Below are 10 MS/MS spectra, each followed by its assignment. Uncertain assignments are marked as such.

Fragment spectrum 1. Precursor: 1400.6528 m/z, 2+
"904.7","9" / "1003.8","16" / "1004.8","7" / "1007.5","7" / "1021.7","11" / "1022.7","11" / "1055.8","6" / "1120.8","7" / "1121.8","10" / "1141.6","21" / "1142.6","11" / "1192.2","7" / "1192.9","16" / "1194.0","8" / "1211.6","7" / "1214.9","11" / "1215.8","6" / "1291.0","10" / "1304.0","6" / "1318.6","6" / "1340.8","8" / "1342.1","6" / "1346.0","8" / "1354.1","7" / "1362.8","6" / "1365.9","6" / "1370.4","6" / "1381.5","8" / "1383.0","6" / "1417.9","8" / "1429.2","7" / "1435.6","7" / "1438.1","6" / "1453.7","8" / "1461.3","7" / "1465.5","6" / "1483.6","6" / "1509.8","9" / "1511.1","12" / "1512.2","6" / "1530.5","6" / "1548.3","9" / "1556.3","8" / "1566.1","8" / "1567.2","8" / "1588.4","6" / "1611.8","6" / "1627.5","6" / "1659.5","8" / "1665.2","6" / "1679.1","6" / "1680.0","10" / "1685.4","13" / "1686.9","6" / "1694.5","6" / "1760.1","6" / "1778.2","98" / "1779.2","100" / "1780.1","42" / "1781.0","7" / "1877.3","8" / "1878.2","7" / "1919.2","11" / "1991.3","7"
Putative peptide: no reliable match
Neutral mass: 2799.291 Da

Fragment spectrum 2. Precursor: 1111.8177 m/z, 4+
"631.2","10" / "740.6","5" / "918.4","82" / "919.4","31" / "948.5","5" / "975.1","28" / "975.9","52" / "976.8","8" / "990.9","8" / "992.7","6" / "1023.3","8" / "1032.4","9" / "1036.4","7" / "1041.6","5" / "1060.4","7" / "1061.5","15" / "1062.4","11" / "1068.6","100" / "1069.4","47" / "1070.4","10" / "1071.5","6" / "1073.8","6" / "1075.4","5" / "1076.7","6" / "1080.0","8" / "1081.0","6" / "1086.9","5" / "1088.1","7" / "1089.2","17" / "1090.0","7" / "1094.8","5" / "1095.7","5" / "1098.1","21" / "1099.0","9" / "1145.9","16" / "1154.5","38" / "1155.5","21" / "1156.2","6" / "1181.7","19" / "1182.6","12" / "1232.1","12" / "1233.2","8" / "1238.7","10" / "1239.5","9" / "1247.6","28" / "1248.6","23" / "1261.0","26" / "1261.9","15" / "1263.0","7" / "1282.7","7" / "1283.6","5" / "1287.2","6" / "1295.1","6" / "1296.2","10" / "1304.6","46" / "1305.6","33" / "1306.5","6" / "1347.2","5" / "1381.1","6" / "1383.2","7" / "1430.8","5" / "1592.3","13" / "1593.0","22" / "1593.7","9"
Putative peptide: RPASN(deam)M(ox)DPYVVTSMIAETTILWNPPTETENVVKPINKPTA picked at isotope +2 (30%) / RPASNM(ox)DPYVVTSMIAETTILWN(deam)PPTETENVVKPINKPTA picked at isotope +2 (5%)
Neutral mass: 4443.242 Da (M+2 peak)
Fragment ions for the leading candidate:
"631.2","10" "unknown" / "740.6","5" "y(7)" / "918.4","82" "y(17) 2+" / "919.4","31" "unknown" / "948.5","5" "unknown" / "975.1","28" "y(18) 2+" / "975.9","52" "unknown" / "976.8","8" "unknown" / "990.9","8" "b(18) 2+" / "992.7","6" "unknown" / "1023.3","8" "unknown" / "1032.4","9" "b(9)-NH3 or y(28) 3+" / "1036.4","7" "unknown" / "1041.6","5" "b(19) 2+" / "1060.4","7" "unknown" / "1061.5","15" "unknown" / "1062.4","11" "unknown" / "1068.6","100" "y(19) 2+" / "1069.4","47" "unknown" / "1070.4","10" "unknown" / "1071.5","6" "unknown" / "1073.8","6" "unknown" / "1075.4","5" "unknown" / "1076.7","6" "unknown" / "1080.0","8" "unknown" / "1081.0","6" "unknown" / "1086.9","5" "unknown" / "1088.1","7" "unknown" / "1089.2","17" "b(20)-H2O 2+" / "1090.0","7" "unknown" / "1094.8","5" "unknown" / "1095.7","5" "unknown" / "1098.1","21" "b(20) 2+" / "1099.0","9" "unknown" / "1145.9","16" "unknown" / "1154.5","38" "b(21) 2+" / "1155.5","21" "unknown" / "1156.2","6" "unknown" / "1181.7","19" "unknown" / "1182.6","12" "unknown" / "1232.1","12" "y(22) 2+" / "1233.2","8" "unknown" / "1238.7","10" "b(22)-H2O 2+" / "1239.5","9" "unknown" / "1247.6","28" "b(11) or b(22) 2+" / "1248.6","23" "unknown" / "1261.0","26" "unknown" / "1261.9","15" "unknown" / "1263.0","7" "unknown" / "1282.7","7" "unknown" / "1283.6","5" "unknown" / "1287.2","6" "unknown" / "1295.1","6" "unknown" / "1296.2","10" "unknown" / "1304.6","46" "b(23) 2+" / "1305.6","33" "unknown" / "1306.5","6" "unknown" / "1347.2","5" "unknown" / "1381.1","6" "unknown" / "1383.2","7" "unknown" / "1430.8","5" "unknown" / "1592.3","13" "unknown" / "1593.0","22" "unknown" / "1593.7","9" "unknown"

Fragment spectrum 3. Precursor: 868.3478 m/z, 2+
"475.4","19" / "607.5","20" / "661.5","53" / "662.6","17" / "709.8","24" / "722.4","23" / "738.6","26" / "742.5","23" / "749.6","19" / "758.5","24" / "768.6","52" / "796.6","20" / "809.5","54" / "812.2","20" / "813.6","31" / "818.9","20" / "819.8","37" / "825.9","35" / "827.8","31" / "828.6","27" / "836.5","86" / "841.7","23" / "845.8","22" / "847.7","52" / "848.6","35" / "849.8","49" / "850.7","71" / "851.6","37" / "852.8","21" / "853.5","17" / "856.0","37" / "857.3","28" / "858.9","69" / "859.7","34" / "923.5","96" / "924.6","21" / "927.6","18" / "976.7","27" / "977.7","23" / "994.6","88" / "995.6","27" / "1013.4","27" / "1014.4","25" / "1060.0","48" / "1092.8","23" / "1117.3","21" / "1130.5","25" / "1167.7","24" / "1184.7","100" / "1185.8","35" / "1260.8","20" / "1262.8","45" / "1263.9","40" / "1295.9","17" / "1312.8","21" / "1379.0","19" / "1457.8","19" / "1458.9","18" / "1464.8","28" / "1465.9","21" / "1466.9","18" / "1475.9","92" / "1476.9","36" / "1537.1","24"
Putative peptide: LM(ox)YQW(kyn)ANSDDDDSR (90%)
Precursor mass error: +1.1 ppm | Intensity explained: 36% | Backbone bonds with an ion: 9 of 13 | Neutral mass: 1734.681 Da
Fragment ions:
"475.4","19" "y(4)-NH3" / "607.5","20" "y(5)" / "661.5","53" "unknown" / "662.6","17" "unknown" / "709.8","24" "unknown" / "722.4","23" "y(6)" / "738.6","26" "y(12) 2+" / "742.5","23" "b(5)" / "749.6","19" "unknown" / "758.5","24" "unknown" / "768.6","52" "unknown" / "796.6","20" "b(6)-NH3" / "809.5","54" "y(7)" / "812.2","20" "y(13) 2+" / "813.6","31" "b(6)" / "818.9","20" "unknown" / "819.8","37" "unknown" / "825.9","35" "unknown" / "827.8","31" "unknown" / "828.6","27" "unknown" / "836.5","86" "unknown" / "841.7","23" "unknown" / "845.8","22" "unknown" / "847.7","52" "unknown" / "848.6","35" "unknown" / "849.8","49" "unknown" / "850.7","71" "unknown" / "851.6","37" "unknown" / "852.8","21" "unknown" / "853.5","17" "unknown" / "856.0","37" "unknown" / "857.3","28" "unknown" / "858.9","69" "unknown" / "859.7","34" "unknown" / "923.5","96" "y(8)" / "924.6","21" "y(8) iso1" / "927.6","18" "b(7)" / "976.7","27" "unknown" / "977.7","23" "unknown" / "994.6","88" "y(9)" / "995.6","27" "y(9) iso1" / "1013.4","27" "unknown" / "1014.4","25" "unknown" / "1060.0","48" "unknown" / "1092.8","23" "unknown" / "1117.3","21" "unknown" / "1130.5","25" "unknown" / "1167.7","24" "unknown" / "1184.7","100" "y(10)" / "1185.8","35" "y(10) iso1" / "1260.8","20" "unknown" / "1262.8","45" "unknown" / "1263.9","40" "unknown" / "1295.9","17" "unknown" / "1312.8","21" "y(11)" / "1379.0","19" "unknown" / "1457.8","19" "y(12)-H2O or b(12)-NH3" / "1458.9","18" "unknown" / "1464.8","28" "unknown" / "1465.9","21" "unknown" / "1466.9","18" "unknown" / "1475.9","92" "y(12)" / "1476.9","36" "y(12) iso1" / "1537.1","24" "unknown"

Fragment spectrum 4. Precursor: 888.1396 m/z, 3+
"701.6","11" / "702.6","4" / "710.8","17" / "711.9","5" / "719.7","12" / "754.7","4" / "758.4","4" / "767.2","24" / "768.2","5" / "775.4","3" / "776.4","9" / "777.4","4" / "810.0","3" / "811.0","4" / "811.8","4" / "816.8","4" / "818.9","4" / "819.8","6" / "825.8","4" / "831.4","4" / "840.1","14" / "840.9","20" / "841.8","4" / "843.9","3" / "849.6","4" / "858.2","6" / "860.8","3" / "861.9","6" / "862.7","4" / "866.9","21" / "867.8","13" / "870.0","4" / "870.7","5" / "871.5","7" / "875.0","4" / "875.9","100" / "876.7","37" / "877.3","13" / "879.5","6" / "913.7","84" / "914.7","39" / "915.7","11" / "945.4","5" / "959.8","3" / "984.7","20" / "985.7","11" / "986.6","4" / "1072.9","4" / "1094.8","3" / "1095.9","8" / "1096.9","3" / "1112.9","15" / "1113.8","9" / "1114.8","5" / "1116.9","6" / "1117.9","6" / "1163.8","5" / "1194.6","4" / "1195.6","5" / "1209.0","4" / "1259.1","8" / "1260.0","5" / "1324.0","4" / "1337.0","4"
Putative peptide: EVLEM(ox)IHLLLETLQAPDPNTLEK (99%)
Precursor mass error: +1.3 ppm | Intensity explained: 56% | Backbone bonds with an ion: 5 of 22 | Organism: Selaginella moellendorffii | Neutral mass: 2661.397 Da
Fragment ions:
"701.6","11" "y(6)" / "702.6","4" "y(6) iso1" / "710.8","17" "b(12)-H2O 2+" / "711.9","5" "unknown" / "719.7","12" "b(12) 2+ or y(13)-H2O 2+" / "754.7","4" "unknown" / "758.4","4" "unknown" / "767.2","24" "b(13)-H2O 2+" / "768.2","5" "unknown" / "775.4","3" "unknown" / "776.4","9" "unknown" / "777.4","4" "unknown" / "810.0","3" "unknown" / "811.0","4" "unknown" / "811.8","4" "unknown" / "816.8","4" "unknown" / "818.9","4" "unknown" / "819.8","6" "unknown" / "825.8","4" "unknown" / "831.4","4" "unknown" / "840.1","14" "b(14) 2+" / "840.9","20" "unknown" / "841.8","4" "unknown" / "843.9","3" "unknown" / "849.6","4" "unknown" / "858.2","6" "unknown" / "860.8","3" "unknown" / "861.9","6" "unknown" / "862.7","4" "unknown" / "866.9","21" "b(15)-H2O 2+" / "867.8","13" "unknown" / "870.0","4" "unknown" / "870.7","5" "unknown" / "871.5","7" "unknown" / "875.0","4" "unknown" / "875.9","100" "b(15) 2+" / "876.7","37" "unknown" / "877.3","13" "unknown" / "879.5","6" "unknown" / "913.7","84" "y(8)" / "914.7","39" "y(8) iso1" / "915.7","11" "unknown" / "945.4","5" "unknown" / "959.8","3" "unknown" / "984.7","20" "y(9)" / "985.7","11" "y(9) iso1" / "986.6","4" "unknown" / "1072.9","4" "unknown" / "1094.8","3" "unknown" / "1095.9","8" "unknown" / "1096.9","3" "unknown" / "1112.9","15" "y(10)" / "1113.8","9" "y(10) iso1" / "1114.8","5" "unknown" / "1116.9","6" "unknown" / "1117.9","6" "unknown" / "1163.8","5" "unknown" / "1194.6","4" "unknown" / "1195.6","5" "unknown" / "1209.0","4" "unknown" / "1259.1","8" "unknown" / "1260.0","5" "unknown" / "1324.0","4" "unknown" / "1337.0","4" "b(11)"

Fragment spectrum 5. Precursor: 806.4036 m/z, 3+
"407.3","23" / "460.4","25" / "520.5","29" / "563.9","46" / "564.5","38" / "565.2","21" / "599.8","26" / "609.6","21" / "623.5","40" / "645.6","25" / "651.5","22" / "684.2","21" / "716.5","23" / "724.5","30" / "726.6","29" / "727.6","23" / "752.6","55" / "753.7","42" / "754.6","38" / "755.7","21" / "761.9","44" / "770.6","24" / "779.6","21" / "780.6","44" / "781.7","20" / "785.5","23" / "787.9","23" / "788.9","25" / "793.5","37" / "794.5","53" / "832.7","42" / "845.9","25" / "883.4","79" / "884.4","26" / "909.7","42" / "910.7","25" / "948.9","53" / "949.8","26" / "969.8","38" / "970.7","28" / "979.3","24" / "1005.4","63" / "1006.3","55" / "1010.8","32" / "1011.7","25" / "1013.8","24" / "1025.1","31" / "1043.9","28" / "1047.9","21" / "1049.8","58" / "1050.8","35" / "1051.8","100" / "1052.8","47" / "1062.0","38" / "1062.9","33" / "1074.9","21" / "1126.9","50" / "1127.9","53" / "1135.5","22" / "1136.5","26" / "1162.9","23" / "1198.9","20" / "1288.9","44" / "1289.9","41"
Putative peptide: LGAAFYEPTVLGDATEEMLIM(ox)K picked at isotope +2 (95%)
Intensity explained: 37% | Backbone bonds with an ion: 13 of 21 | Neutral mass: 2416.189 Da (M+2 peak)
Fragment ions:
"407.3","23" "y(3)" / "460.4","25" "b(5)" / "520.5","29" "y(4)" / "563.9","46" "unknown" / "564.5","38" "unknown" / "565.2","21" "unknown" / "599.8","26" "unknown" / "609.6","21" "unknown" / "623.5","40" "b(6)" / "645.6","25" "unknown" / "651.5","22" "y(5)" / "684.2","21" "y(12) 2+" / "716.5","23" "unknown" / "724.5","30" "unknown" / "726.6","29" "unknown" / "727.6","23" "unknown" / "752.6","55" "b(7)" / "753.7","42" "unknown" / "754.6","38" "unknown" / "755.7","21" "unknown" / "761.9","44" "unknown" / "770.6","24" "unknown" / "779.6","21" "unknown" / "780.6","44" "y(6)" / "781.7","20" "y(6) iso1" / "785.5","23" "unknown" / "787.9","23" "unknown" / "788.9","25" "unknown" / "793.5","37" "unknown" / "794.5","53" "unknown" / "832.7","42" "y(15) 2+" / "845.9","25" "unknown" / "883.4","79" "b(17) 2+" / "884.4","26" "unknown" / "909.7","42" "y(7)" / "910.7","25" "y(7) iso1" / "948.9","53" "b(18) 2+" / "949.8","26" "unknown" / "969.8","38" "unknown" / "970.7","28" "unknown" / "979.3","24" "unknown" / "1005.4","63" "b(19) 2+" / "1006.3","55" "unknown" / "1010.8","32" "y(8)" / "1011.7","25" "y(8) iso1" / "1013.8","24" "unknown" / "1025.1","31" "unknown" / "1043.9","28" "unknown" / "1047.9","21" "unknown" / "1049.8","58" "b(10)" / "1050.8","35" "b(10) iso1" / "1051.8","100" "unknown" / "1052.8","47" "unknown" / "1062.0","38" "b(20) 2+" / "1062.9","33" "unknown" / "1074.9","21" "unknown" / "1126.9","50" "unknown" / "1127.9","53" "unknown" / "1135.5","22" "b(21) 2+" / "1136.5","26" "unknown" / "1162.9","23" "b(11)" / "1198.9","20" "unknown" / "1288.9","44" "unknown" / "1289.9","41" "unknown"

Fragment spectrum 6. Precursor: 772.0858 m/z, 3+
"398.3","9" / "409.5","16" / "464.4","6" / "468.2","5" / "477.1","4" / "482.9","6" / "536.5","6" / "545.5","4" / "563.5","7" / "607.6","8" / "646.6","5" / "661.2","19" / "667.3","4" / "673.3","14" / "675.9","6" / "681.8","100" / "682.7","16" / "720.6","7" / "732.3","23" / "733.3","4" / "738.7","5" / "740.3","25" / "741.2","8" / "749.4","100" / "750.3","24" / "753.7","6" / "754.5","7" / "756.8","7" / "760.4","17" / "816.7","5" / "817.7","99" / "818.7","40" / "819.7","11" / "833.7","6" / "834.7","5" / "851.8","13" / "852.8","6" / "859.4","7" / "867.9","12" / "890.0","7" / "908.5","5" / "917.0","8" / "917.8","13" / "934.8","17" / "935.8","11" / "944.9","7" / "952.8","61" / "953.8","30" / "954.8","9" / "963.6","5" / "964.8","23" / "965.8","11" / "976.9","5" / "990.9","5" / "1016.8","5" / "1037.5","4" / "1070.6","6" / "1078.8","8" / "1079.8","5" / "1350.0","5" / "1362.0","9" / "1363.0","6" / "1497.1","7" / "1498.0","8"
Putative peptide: QPVGVVGTITPWN(deam)FPLAM(ox)ITR (90%)
Precursor mass error: +7.1 ppm | Intensity explained: 64% | Backbone bonds with an ion: 9 of 20 | Neutral mass: 2313.236 Da
Fragment ions:
"398.3","9" "unknown" / "409.5","16" "y(7) 2+" / "464.4","6" "b(5)-NH3" / "468.2","5" "b(10)-H2O 2+" / "477.1","4" "b(10) 2+" / "482.9","6" "unknown" / "536.5","6" "y(4)" / "545.5","4" "unknown" / "563.5","7" "b(6)-NH3" / "607.6","8" "y(5)" / "646.6","5" "unknown" / "661.2","19" "unknown" / "667.3","4" "unknown" / "673.3","14" "y(11)-H2O 2+" / "675.9","6" "unknown" / "681.8","100" "y(11) 2+" / "682.7","16" "unknown" / "720.6","7" "unknown" / "732.3","23" "unknown" / "733.3","4" "unknown" / "738.7","5" "b(8)" / "740.3","25" "unknown" / "741.2","8" "unknown" / "749.4","100" "b(14) 2+" / "750.3","24" "unknown" / "753.7","6" "unknown" / "754.5","7" "unknown" / "756.8","7" "unknown" / "760.4","17" "unknown" / "816.7","5" "unknown" / "817.7","99" "y(7)" / "818.7","40" "y(7) iso1" / "819.7","11" "unknown" / "833.7","6" "b(9)-H2O" / "834.7","5" "unknown" / "851.8","13" "b(9)" / "852.8","6" "b(9) iso1" / "859.4","7" "unknown" / "867.9","12" "unknown" / "890.0","7" "unknown" / "908.5","5" "unknown" / "917.0","8" "unknown" / "917.8","13" "y(16) 2+" / "934.8","17" "b(10)-H2O" / "935.8","11" "b(10)-H2O iso1" / "944.9","7" "unknown" / "952.8","61" "b(10)" / "953.8","30" "b(10) iso1" / "954.8","9" "unknown" / "963.6","5" "b(18) 2+" / "964.8","23" "y(8)" / "965.8","11" "y(8) iso1" / "976.9","5" "unknown" / "990.9","5" "unknown" / "1016.8","5" "unknown" / "1037.5","4" "unknown" / "1070.6","6" "unknown" / "1078.8","8" "unknown" / "1079.8","5" "unknown" / "1350.0","5" "unknown" / "1362.0","9" "unknown" / "1363.0","6" "unknown" / "1497.1","7" "unknown" / "1498.0","8" "b(14)"

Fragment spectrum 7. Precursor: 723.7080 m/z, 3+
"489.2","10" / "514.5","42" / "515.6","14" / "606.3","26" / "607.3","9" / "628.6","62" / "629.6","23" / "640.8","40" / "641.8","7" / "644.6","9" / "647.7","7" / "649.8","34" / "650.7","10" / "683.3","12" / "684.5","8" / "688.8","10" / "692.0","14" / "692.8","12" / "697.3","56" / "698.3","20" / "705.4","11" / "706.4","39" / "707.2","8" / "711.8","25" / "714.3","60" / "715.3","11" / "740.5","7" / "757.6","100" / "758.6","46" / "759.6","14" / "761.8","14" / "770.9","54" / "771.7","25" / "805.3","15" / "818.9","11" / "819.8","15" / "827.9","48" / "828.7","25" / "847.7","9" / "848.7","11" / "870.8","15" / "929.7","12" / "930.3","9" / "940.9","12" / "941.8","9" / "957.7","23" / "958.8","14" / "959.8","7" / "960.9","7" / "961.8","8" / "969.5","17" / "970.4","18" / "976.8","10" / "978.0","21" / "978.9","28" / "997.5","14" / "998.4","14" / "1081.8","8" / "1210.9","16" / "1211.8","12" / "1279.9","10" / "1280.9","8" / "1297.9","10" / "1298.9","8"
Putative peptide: IVGIAHVEDFESIENPELR picked at isotope +2 (98%)
Intensity explained: 58% | Backbone bonds with an ion: 7 of 18 | Neutral mass: 2168.102 Da (M+2 peak)
Fragment ions:
"489.2","10" "unknown" / "514.5","42" "y(4)" / "515.6","14" "y(4) iso1" / "606.3","26" "b(11) 2+" / "607.3","9" "unknown" / "628.6","62" "y(5)" / "629.6","23" "y(5) iso1" / "640.8","40" "b(12)-H2O 2+" / "641.8","7" "unknown" / "644.6","9" "unknown" / "647.7","7" "unknown" / "649.8","34" "b(12) 2+" / "650.7","10" "unknown" / "683.3","12" "unknown" / "684.5","8" "unknown" / "688.8","10" "unknown" / "692.0","14" "unknown" / "692.8","12" "unknown" / "697.3","56" "b(13)-H2O 2+" / "698.3","20" "unknown" / "705.4","11" "unknown" / "706.4","39" "b(13) 2+" / "707.2","8" "unknown" / "711.8","25" "unknown" / "714.3","60" "unknown" / "715.3","11" "unknown" / "740.5","7" "y(6)-NH3" / "757.6","100" "y(6)" / "758.6","46" "y(6) iso1" / "759.6","14" "unknown" / "761.8","14" "b(14)-H2O 2+" / "770.9","54" "b(14) 2+" / "771.7","25" "unknown" / "805.3","15" "unknown" / "818.9","11" "unknown" / "819.8","15" "b(8)" / "827.9","48" "b(15) 2+" / "828.7","25" "unknown" / "847.7","9" "unknown" / "848.7","11" "unknown" / "870.8","15" "y(7)" / "929.7","12" "unknown" / "930.3","9" "unknown" / "940.9","12" "b(17) 2+ or y(16)-H2O 2+" / "941.8","9" "unknown" / "957.7","23" "y(8)" / "958.8","14" "y(8) iso1" / "959.8","7" "unknown" / "960.9","7" "unknown" / "961.8","8" "unknown" / "969.5","17" "unknown" / "970.4","18" "unknown" / "976.8","10" "unknown" / "978.0","21" "unknown" / "978.9","28" "unknown" / "997.5","14" "unknown" / "998.4","14" "unknown" / "1081.8","8" "b(10)" / "1210.9","16" "b(11)" / "1211.8","12" "b(11) iso1" / "1279.9","10" "unknown" / "1280.9","8" "unknown" / "1297.9","10" "b(12)" / "1298.9","8" "b(12) iso1"

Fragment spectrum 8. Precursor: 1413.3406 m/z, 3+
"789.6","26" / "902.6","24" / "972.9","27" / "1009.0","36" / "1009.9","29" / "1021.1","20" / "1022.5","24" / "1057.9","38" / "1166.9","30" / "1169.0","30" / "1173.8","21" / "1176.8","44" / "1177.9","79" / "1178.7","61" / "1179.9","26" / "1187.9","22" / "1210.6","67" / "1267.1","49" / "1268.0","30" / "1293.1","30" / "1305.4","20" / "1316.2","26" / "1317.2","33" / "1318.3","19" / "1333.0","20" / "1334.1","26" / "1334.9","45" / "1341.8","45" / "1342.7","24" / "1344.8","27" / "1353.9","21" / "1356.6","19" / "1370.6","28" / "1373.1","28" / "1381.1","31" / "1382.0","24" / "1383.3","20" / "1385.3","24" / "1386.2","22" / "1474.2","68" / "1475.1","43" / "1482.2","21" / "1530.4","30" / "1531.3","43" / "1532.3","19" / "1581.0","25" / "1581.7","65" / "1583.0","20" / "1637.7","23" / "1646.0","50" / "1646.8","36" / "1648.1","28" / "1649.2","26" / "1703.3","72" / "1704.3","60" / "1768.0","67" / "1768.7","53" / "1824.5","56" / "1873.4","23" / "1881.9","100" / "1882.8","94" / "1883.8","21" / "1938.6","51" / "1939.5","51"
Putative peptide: M(ox)DVIDLEDETIDAEVLSSMAVTN(deam)EHFQTALGTSNPSALR picked at isotope +1 (40%) / M(ox)DVIDLEDETIDAEVLSSMAVTNEHFQ(deam)TALGTSNPSALR picked at isotope +1 (15%)
Neutral mass: 4237.000 Da (M+1 peak)
Fragment ions for the leading candidate:
"789.6","26" "unknown" / "902.6","24" "y(9)" / "972.9","27" "y(18) 2+" / "1009.0","36" "unknown" / "1009.9","29" "unknown" / "1021.1","20" "y(29) 3+" / "1022.5","24" "y(19) 2+" / "1057.9","38" "y(20) 2+" / "1166.9","30" "y(22) 2+" / "1169.0","30" "unknown" / "1173.8","21" "unknown" / "1176.8","44" "unknown" / "1177.9","79" "unknown" / "1178.7","61" "unknown" / "1179.9","26" "unknown" / "1187.9","22" "unknown" / "1210.6","67" "y(23) 2+" / "1267.1","49" "y(24) 2+" / "1268.0","30" "unknown" / "1293.1","30" "y(36) 3+" / "1305.4","20" "unknown" / "1316.2","26" "unknown" / "1317.2","33" "unknown" / "1318.3","19" "unknown" / "1333.0","20" "unknown" / "1334.1","26" "unknown" / "1334.9","45" "unknown" / "1341.8","45" "unknown" / "1342.7","24" "unknown" / "1344.8","27" "unknown" / "1353.9","21" "unknown" / "1356.6","19" "unknown" / "1370.6","28" "unknown" / "1373.1","28" "unknown" / "1381.1","31" "y(26) 2+" / "1382.0","24" "unknown" / "1383.3","20" "unknown" / "1385.3","24" "unknown" / "1386.2","22" "unknown" / "1474.2","68" "y(28) 2+" / "1475.1","43" "unknown" / "1482.2","21" "unknown" / "1530.4","30" "unknown" / "1531.3","43" "unknown" / "1532.3","19" "unknown" / "1581.0","25" "unknown" / "1581.7","65" "y(30) 2+" / "1583.0","20" "unknown" / "1637.7","23" "unknown" / "1646.0","50" "y(31) 2+" / "1646.8","36" "unknown" / "1648.1","28" "unknown" / "1649.2","26" "unknown" / "1703.3","72" "y(32) 2+" / "1704.3","60" "unknown" / "1768.0","67" "y(33) 2+" / "1768.7","53" "unknown" / "1824.5","56" "y(34) 2+" / "1873.4","23" "unknown" / "1881.9","100" "y(35) 2+" / "1882.8","94" "unknown" / "1883.8","21" "unknown" / "1938.6","51" "y(36) 2+" / "1939.5","51" "unknown"

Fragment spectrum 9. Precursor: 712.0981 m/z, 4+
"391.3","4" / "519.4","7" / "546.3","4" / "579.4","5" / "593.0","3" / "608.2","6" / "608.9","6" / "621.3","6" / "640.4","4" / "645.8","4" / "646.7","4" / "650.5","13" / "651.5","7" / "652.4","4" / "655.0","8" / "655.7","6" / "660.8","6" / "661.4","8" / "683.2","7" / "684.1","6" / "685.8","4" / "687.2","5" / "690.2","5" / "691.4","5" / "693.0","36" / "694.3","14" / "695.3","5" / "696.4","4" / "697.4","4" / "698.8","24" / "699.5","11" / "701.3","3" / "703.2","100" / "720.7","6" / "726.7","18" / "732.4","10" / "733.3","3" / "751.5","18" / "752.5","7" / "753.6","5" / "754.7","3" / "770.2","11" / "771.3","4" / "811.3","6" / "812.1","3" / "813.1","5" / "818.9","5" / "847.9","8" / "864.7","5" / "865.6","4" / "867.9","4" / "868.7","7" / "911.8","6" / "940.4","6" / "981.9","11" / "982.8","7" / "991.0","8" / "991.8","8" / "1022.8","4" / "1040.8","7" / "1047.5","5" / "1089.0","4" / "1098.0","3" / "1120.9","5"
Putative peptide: M(ox)QKPILLIHGEDDN(deam)NSGTLTMQSER picked at isotope +1 (35%) / M(ox)QKPILLIHGEDDNNSGTLTMQSER picked at isotope +2 (25%) / M(ox)QKPILLIHGEDDNN(deam)SGTLTMQSER picked at isotope +1 (15%) / M(ox)Q(deam)KPILLIHGEDDNNSGTLTMQSER picked at isotope +1 (15%)
Organism: Selaginella moellendorffii | Neutral mass: 2844.363 Da (M+1 peak)
Fragment ions for the leading candidate:
"391.3","4" "y(3)" / "519.4","7" "y(4)" / "546.3","4" "unknown" / "579.4","5" "unknown" / "593.0","3" "unknown" / "608.2","6" "unknown" / "608.9","6" "unknown" / "621.3","6" "unknown" / "640.4","4" "unknown" / "645.8","4" "unknown" / "646.7","4" "unknown" / "650.5","13" "y(5)" / "651.5","7" "unknown" / "652.4","4" "unknown" / "655.0","8" "unknown" / "655.7","6" "unknown" / "660.8","6" "unknown" / "661.4","8" "unknown" / "683.2","7" "unknown" / "684.1","6" "unknown" / "685.8","4" "unknown" / "687.2","5" "unknown" / "690.2","5" "unknown" / "691.4","5" "unknown" / "693.0","36" "b(19)-H2O 3+" / "694.3","14" "unknown" / "695.3","5" "unknown" / "696.4","4" "unknown" / "697.4","4" "unknown" / "698.8","24" "b(19) 3+" / "699.5","11" "unknown" / "701.3","3" "unknown" / "703.2","100" "unknown" / "720.7","6" "unknown" / "726.7","18" "unknown" / "732.4","10" "unknown" / "733.3","3" "unknown" / "751.5","18" "y(6)" / "752.5","7" "y(6) iso1" / "753.6","5" "unknown" / "754.7","3" "unknown" / "770.2","11" "unknown" / "771.3","4" "unknown" / "811.3","6" "unknown" / "812.1","3" "unknown" / "813.1","5" "unknown" / "818.9","5" "unknown" / "847.9","8" "b(23) 3+" / "864.7","5" "unknown" / "865.6","4" "unknown" / "867.9","4" "unknown" / "868.7","7" "unknown" / "911.8","6" "unknown" / "940.4","6" "unknown" / "981.9","11" "unknown" / "982.8","7" "unknown" / "991.0","8" "unknown" / "991.8","8" "unknown" / "1022.8","4" "unknown" / "1040.8","7" "unknown" / "1047.5","5" "unknown" / "1089.0","4" "unknown" / "1098.0","3" "unknown" / "1120.9","5" "unknown"

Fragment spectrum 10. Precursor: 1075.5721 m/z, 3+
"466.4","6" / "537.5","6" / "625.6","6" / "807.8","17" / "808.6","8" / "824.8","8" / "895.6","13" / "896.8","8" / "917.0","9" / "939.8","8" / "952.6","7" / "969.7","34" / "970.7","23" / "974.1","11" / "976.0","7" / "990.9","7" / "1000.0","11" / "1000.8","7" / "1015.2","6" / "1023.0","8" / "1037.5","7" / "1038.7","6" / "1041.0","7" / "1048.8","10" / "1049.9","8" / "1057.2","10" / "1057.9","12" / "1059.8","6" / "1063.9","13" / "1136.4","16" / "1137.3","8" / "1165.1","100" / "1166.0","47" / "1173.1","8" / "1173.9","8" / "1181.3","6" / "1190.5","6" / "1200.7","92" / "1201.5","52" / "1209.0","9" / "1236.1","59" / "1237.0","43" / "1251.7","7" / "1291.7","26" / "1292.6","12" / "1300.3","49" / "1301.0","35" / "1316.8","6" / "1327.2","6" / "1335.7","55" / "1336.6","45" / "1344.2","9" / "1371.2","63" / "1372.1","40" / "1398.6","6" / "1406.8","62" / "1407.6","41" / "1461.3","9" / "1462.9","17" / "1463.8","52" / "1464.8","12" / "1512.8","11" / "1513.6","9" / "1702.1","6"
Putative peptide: unidentified
Neutral mass: 3223.694 Da

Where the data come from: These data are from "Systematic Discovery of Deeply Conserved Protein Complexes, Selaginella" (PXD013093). Species sampled: Selaginella moellendorffii. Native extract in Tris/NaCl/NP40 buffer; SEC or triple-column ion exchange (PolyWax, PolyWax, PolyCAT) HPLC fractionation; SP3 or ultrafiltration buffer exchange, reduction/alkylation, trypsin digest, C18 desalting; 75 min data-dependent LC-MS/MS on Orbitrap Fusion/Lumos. Enzyme: trypsin. Spectra were acquired on Orbitrap Fusion Lumos. Low-resolution MS/MS; allow 0.5 m/z on fragment masses.